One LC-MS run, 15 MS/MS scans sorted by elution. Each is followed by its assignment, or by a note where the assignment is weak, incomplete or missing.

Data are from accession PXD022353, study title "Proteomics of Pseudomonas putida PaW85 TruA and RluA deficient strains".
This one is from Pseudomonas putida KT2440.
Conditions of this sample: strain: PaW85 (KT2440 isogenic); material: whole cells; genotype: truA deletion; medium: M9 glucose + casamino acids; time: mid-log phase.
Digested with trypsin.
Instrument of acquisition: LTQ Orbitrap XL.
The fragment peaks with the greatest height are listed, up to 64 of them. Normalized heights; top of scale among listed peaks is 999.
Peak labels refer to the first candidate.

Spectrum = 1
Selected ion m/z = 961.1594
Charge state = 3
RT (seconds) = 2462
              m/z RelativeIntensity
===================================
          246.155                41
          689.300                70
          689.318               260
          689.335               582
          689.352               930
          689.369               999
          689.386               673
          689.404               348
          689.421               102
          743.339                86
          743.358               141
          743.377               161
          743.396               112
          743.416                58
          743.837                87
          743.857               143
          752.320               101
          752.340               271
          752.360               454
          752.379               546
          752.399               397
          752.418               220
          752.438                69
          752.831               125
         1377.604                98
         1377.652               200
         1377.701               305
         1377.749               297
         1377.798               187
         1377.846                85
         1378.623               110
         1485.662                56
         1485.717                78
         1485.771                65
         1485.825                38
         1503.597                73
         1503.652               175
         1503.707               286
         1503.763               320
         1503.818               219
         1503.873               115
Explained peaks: none made
Proposed peptides: no peptide assigned

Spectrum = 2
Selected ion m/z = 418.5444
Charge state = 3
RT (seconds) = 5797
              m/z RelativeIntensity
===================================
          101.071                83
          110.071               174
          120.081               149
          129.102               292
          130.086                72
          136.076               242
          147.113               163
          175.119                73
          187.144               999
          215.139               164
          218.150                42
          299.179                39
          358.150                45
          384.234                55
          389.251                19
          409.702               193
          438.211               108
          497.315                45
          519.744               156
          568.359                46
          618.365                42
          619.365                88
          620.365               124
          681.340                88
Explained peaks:
- y1 +K, 147.113
- y2 +A, 218.150
- y6, 681.340
- y7(2+) +H, 409.702
- y8(2+) +G, 438.211
- y9(2+) +Y, 519.744
- b2 +TL, 215.139
- y1-H2O, 129.102
- y1-NH3, 130.086
- a2, 187.144
- int YGH, 358.150
- Q immonium, 101.071
- H immonium, 110.071
- F immonium, 120.081
- Y immonium, 136.076
Proposed peptides:
1. TLYGHMQGFAK with an M+1 precursor (confidence 0.99)

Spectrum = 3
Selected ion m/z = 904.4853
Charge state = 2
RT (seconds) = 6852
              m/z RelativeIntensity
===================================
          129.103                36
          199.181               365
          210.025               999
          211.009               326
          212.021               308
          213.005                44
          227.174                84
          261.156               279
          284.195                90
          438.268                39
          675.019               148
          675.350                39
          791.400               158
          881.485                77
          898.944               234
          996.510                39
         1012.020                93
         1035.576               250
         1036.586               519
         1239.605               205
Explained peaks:
- y2 +NK, 261.156
- y8, 881.485
- y9 +N(deam), 996.510
- y11 +DQ, 1239.605
- y15(2+), 791.400
- b2 +IL, 227.174
- b3 +G, 284.195
- y1-H2O, 129.103
- b5-H2O, 438.268
- a2, 199.181
Proposed peptides:
1. ILGATIDQN(deam)AHAELVNK (confidence 0.85)
2. ILGATIDQ(deam)NAHAELVNK (confidence 0.05)
The site of the modification is ambiguous.

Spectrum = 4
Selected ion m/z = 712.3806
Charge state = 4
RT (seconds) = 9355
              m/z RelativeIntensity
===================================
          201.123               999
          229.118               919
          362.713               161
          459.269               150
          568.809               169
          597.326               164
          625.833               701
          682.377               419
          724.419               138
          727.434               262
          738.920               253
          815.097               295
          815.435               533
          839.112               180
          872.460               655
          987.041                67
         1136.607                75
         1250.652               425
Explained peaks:
- y4, 459.269
- y6 +HK, 724.419
- y6(2+), 362.713
- y10, 1136.607
- y10(2+), 568.809
- y11(2+) +G, 597.326
- y12 +G, 1250.652
- y12(2+), 625.833
- y13(2+) +I, 682.377
- y14(2+) +I, 738.920
- y23(3+), 815.097
- y25(3+) +TA, 872.460
- b2 +VE, 229.118
- a2, 201.123
- y23(3+) iso1, 815.435
Proposed peptides:
1. VETATADALHC(cam)VVIIGGPLSDHKGINR with an M+3 precursor (confidence 0.90)

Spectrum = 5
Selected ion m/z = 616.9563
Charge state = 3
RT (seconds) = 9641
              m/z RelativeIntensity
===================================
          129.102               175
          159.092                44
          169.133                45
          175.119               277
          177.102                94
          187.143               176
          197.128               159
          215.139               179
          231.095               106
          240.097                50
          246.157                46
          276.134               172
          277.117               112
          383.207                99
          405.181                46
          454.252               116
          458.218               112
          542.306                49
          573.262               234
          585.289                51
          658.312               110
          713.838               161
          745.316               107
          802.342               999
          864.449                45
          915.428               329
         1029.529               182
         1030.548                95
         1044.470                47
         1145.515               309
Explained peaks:
- y1 +R, 175.119
- y2 +A, 246.157
- y4 +AH, 454.252
- y5 +M, 585.289
- y6 +C(cam), 745.316
- y7 +G, 802.342
- y8 +I, 915.428
- y8(2+), 458.218
- y9 +E, 1044.470
- y10 +T, 1145.515
- y10(2+), 573.262
- y12(2+) +GI, 658.312
- b3 +AGF, 276.134
- b4 +E, 405.181
- y13-NH3(2+), 713.838
- int IT-CO, 187.143
- int IT-H2O, 197.128
- int IT, 215.139
- int TE, 231.095
- int FE, 277.117
Proposed peptides:
1. AGFEQGITEIGC(cam)MAHAR with an M+1 precursor (confidence 0.99)

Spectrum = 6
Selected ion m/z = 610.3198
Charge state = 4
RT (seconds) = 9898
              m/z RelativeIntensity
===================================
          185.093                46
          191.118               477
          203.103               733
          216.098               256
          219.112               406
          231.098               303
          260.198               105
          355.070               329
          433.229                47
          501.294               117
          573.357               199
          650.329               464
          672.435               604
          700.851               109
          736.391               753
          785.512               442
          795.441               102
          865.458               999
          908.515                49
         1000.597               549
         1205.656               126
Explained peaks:
- y7, 865.458
- y7(2+), 433.229
- y11(2+), 650.329
- y12(2+) +T, 700.851
- y19(3+), 736.391
- b2 +TE, 231.098
- b7, 795.441
- b8 +L, 908.515
- a2, 203.103
- int FA-CO, 191.118
- int FA, 219.112
Proposed peptides:
1. TEPRPLTLETPAEHPFAEFVR with an M+1 precursor (confidence 0.90)

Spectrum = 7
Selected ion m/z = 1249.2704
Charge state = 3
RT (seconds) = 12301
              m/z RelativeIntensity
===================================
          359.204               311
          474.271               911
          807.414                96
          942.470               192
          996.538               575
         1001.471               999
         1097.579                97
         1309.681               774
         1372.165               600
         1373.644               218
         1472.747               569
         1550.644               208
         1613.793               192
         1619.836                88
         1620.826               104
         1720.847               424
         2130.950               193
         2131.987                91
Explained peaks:
- y4, 474.271
- y8, 1001.471
- y13, 1550.644
- y19, 2130.950
- b14(2+), 807.414
- b20(2+), 1097.579
- b25(2+), 1372.165
Proposed peptides:
1. VRVINDVSEMDKVQPGDVLVSDMTDPDWEPVMK with an M+2 precursor (confidence 0.60)

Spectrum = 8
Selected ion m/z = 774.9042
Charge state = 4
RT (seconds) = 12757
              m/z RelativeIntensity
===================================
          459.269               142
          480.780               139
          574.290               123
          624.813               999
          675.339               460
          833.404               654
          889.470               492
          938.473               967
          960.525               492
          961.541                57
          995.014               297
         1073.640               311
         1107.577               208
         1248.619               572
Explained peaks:
- y4, 459.269
- y5 +D, 574.290
- y6 +T, 675.339
- y8 +IT, 889.470
- y9 +A, 960.525
- y10 +F, 1107.577
- b15(2+), 833.404
- b17(2+) +PL, 938.473
- b18(2+) +I, 995.014
Proposed peptides:
1. YRANPDYFAGKPAVDPLIFAITTDANVR with an M+1 precursor (confidence 0.90)

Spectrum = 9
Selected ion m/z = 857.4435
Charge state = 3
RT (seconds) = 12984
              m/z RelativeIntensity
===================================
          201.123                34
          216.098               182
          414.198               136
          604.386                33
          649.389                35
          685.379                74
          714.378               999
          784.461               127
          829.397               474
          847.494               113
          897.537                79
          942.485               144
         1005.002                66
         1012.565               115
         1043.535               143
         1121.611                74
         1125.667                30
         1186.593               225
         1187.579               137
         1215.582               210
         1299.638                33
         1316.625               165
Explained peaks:
- y6, 714.378
- y7 +D, 829.397
- y8 +L, 942.485
- y9 +T, 1043.535
- y11 +N(deam)G, 1215.582
- y12 +T, 1316.625
- b2 +TN, 216.098
- b6, 685.379
- b7 +V, 784.461
- b8 +I, 897.537
- b9 +D, 1012.565
- b10 +L, 1125.667
Proposed peptides:
1. TNLDKLVIDLETN(deam)GTLDPEEAIR (confidence 0.95)

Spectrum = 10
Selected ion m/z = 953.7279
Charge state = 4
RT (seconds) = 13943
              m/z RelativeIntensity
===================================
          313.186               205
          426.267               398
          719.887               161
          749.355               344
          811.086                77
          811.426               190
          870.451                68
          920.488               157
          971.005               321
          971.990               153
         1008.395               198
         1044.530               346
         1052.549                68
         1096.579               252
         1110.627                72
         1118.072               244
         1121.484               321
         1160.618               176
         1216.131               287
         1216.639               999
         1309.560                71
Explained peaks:
- y15(2+), 719.887
- y19(2+), 920.488
- y20(2+) +T, 971.005
- y21(2+) +F, 1044.530
- y22(2+) +F, 1118.072
- y24(2+) +PV, 1216.131
- y24(3+), 811.086
- y24(3+) iso1, 811.426
- y24(2+) iso1, 1216.639
Proposed peptides:
1. M(ox)LEEQDFDLIEPVFFTTSNVGGQGPNVGKDTAPLK with an M+2 precursor (confidence 0.60)

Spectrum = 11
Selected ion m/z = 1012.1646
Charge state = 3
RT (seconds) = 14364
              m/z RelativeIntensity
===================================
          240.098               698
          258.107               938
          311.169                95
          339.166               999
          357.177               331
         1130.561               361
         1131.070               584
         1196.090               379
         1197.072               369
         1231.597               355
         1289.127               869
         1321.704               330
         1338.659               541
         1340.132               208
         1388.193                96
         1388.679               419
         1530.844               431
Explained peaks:
- y18(2+), 1130.561
- y19(2+) +M, 1196.090
- y20(2+) +A, 1231.597
- y21(2+) +D, 1289.127
- y22(2+) +V, 1338.659
- y23(2+) +V, 1388.193
- b2 +EQ, 258.107
- b3 +V, 357.177
- b2-H2O, 240.098
- b3-H2O, 339.166
- y18(2+) iso1, 1131.070
Proposed peptides:
1. EQVVDAMTTNETLWFRDTYPFEVLK with an M+2 precursor (confidence 0.90)

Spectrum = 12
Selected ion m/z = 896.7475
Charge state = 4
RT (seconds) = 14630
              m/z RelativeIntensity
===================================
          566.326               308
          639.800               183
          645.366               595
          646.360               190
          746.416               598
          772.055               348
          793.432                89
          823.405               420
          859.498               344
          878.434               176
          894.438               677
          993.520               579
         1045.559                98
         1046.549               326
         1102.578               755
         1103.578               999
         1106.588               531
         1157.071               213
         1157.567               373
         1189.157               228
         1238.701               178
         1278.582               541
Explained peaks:
- y7, 823.405
- y8 +A, 894.438
- y9 +V, 993.520
- y10 +I, 1106.588
- y19(2+), 1045.559
- b21(2+), 1189.157
- b22(2+) +V, 1238.701
Proposed peptides:
1. LPTKDIILDVQQQEIITKDNAVIVANALC(cam)FAK with an M+2 precursor (confidence 0.60)

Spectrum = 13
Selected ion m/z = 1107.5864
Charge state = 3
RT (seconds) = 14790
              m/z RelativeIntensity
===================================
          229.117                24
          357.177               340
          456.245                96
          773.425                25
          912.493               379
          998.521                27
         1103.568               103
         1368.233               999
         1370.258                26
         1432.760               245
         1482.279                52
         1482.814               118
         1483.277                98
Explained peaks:
- y24(2+), 1368.233
- y25(2+) +E, 1432.760
- y26(2+) +V, 1482.279
- b2 +DL, 229.117
- b3 +Q, 357.177
- b4 +V, 456.245
Proposed peptides:
1. DLQVEPPTGLQASLRPYQQQGLNWLQALR with an M+1 precursor (confidence 0.60)

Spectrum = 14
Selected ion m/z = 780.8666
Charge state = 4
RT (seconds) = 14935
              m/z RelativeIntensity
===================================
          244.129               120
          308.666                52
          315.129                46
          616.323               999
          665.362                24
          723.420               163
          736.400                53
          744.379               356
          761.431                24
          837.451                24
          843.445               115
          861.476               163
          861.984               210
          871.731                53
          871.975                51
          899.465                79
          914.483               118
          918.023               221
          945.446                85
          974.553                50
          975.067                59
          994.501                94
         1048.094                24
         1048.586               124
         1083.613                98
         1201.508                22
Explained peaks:
- y6, 616.323
- y6(2+), 308.666
- y7 +Q, 744.379
- y8 +V, 843.445
- y9 +A, 914.483
- b10, 1201.508
- int ANE, 315.129
Proposed peptides:
1. YFDNANEFSLYSAIQQADQAVQPMAAAR with an M+1 precursor (confidence 0.50)

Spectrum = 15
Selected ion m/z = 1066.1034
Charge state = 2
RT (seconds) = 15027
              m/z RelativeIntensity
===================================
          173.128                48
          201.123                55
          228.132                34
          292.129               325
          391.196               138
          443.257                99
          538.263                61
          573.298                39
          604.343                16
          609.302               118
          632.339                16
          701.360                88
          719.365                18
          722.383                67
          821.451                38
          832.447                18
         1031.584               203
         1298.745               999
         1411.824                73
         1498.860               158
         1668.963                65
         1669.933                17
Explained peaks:
- y5, 538.263
- y6 +A, 609.302
- y7 +L, 722.383
- y8 +V, 821.451
- y10 +PI, 1031.584
- y13 +PGL, 1298.745
- y14 +L, 1411.824
- y15 +S, 1498.860
- y17 +GL, 1668.963
- b2 +YQ, 292.129
- b3 +V, 391.196
- b6 +AGL, 632.339
- b7 +S, 719.365
- b8 +L, 832.447
- b7-H2O, 701.360
- a6, 604.343
- int LS-CO, 173.128
- int LS, 201.123
- int QV, 228.132
Proposed peptides:
1. YQVAGLSLPGLPIVLAGYNGK with an M+1 precursor (confidence 0.99)